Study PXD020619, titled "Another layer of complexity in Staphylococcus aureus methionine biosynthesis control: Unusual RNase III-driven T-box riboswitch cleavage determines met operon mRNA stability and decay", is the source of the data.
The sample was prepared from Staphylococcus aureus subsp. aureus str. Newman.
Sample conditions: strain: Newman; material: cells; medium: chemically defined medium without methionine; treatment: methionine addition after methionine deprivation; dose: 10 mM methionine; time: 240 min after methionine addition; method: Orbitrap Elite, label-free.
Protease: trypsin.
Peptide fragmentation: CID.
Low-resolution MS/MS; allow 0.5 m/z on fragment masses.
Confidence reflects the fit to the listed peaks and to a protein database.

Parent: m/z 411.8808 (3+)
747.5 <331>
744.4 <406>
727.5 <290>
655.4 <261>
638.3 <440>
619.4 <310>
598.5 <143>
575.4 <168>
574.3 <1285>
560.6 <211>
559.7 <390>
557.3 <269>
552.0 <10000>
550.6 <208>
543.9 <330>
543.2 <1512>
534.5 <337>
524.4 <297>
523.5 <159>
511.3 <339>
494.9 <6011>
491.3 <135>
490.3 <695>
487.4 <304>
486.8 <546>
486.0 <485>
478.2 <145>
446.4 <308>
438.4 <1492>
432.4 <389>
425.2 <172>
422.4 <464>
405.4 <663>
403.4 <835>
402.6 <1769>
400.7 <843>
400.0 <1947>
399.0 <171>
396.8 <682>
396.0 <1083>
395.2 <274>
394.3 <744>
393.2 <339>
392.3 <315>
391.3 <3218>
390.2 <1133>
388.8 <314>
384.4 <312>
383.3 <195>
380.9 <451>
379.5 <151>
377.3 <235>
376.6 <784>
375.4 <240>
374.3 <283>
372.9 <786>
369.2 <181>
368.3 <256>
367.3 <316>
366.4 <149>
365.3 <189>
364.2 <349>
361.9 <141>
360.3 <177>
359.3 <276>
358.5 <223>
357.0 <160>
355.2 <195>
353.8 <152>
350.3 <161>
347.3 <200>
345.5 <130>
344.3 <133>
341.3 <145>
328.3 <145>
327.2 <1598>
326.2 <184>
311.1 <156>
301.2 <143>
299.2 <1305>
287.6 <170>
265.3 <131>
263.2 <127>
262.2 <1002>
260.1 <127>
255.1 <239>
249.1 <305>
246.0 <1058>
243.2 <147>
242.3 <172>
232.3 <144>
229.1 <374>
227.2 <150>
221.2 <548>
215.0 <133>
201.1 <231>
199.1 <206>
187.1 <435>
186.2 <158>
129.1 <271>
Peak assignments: 262.2 -> y2 +SR; 391.3 -> y3 +E; 490.3 -> y4 +V; 619.4 -> y5 +E; 747.5 -> y6 +Q; 438.4 -> y7(2+) +K; 494.9 -> y8(2+) +L; 552.0 -> y9(2+) +N; 359.3 -> b3 +MNL; 744.4 -> b6 +KQE; 299.2 -> b5-H2O(2+); 246.0 -> b2 or y4(2+); 392.3 -> y3 M+1; 491.3 -> y4 M+1
Potential peptides: {"MNLKQEVESR": "very strong, 99%"}
Mods: none
Theoretical neutral mass: 1232.6183 Da
Explained intensity: 44%
Bonds covered: 8 of 9
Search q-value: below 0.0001
Protein's organism: Staphylococcus aureus
Measured neutral mass: 1232.621 Da